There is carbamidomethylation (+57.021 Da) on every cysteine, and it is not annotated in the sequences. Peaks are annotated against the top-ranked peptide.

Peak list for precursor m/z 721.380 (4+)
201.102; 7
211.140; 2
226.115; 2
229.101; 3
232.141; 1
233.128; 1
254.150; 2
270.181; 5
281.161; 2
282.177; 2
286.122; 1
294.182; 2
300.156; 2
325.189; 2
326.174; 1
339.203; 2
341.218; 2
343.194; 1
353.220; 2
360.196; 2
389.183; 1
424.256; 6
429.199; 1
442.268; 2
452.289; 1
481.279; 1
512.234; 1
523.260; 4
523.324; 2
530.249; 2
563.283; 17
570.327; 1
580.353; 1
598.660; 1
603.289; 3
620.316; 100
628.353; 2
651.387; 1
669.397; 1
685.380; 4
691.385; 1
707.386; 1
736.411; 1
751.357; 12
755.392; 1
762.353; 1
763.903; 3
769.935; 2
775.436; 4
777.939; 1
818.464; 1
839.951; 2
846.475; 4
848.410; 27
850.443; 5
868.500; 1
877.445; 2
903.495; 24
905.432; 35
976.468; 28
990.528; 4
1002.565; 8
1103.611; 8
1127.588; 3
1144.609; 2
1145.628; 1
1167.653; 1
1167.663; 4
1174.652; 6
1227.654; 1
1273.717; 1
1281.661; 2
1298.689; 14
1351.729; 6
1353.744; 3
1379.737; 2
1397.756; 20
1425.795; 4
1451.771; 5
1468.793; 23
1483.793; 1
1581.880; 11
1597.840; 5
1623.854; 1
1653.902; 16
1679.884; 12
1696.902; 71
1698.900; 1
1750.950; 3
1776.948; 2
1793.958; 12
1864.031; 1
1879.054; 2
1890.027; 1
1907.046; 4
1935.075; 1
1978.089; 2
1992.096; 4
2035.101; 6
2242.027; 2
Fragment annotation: 232.141 y(2); 360.196 y(3); 523.260 y(4); 620.316 y(5); 751.357 y(6); 848.410 y(7); 905.432 y(8); 976.468 y(9); 1227.654 y(22)++; 300.156 b(3); 429.199 b(4); 530.249 b(5); 877.445 b(8); 990.528 b(9); 1127.588 b(10); 1298.689 b(11); 1397.756 b(12); 1468.793 b(13); 1581.880 b(14); 1696.902 b(15); 1793.958 b(16); 598.660 b(16)+++; 1907.046 b(17); 1978.089 b(18); 2035.101 b(19); 603.289 y(5)-NH3; 512.234 b(5)-H2O; 1281.661 b(11)-NH3; 1379.737 b(12)-H2O; 1451.771 b(13)-NH3; 1679.884 b(15)-NH3; 839.951 b(15)-H2O++; 1890.027 b(17)-NH3; 1879.054 a(17); 229.101 int PM; 286.122 int GPM; 326.174 int IDP; 339.203 int PLAG; 389.183 int PYQ
Match: VAEETPHLIHK[Carbamyl]VAIDPLAGPMPYQGR (90%)
Elemental formula: C129H204N36O37S; Intensity explained: 68%; Cleavages seen: 20 of 25; Source protein: Succinate--CoA ligase [ADP-forming] subunit beta (sucC, A0A144D5Q5); Residues: 136-161; Organism: Enterobacter cloacae; Neutral mass: 2881.491 Da; Residues whose order the peaks leave open: V1-E3, P6-L8, G25-R26

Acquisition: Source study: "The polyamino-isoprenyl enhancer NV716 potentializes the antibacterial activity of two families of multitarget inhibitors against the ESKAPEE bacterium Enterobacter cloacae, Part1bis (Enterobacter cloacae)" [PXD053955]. The sample comes from Enterobacter cloacae. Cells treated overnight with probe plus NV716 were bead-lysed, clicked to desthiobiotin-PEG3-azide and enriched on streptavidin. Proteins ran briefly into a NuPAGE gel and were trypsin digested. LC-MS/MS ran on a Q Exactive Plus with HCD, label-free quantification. Sample details: strain: ATCC 23355; material: cell lysate; extract: streptavidin enrichment of click-labelled proteins. enzyme=trypsin. Recorded on Q Exactive Plus. Note that fragments of known charge are reported as if singly charged.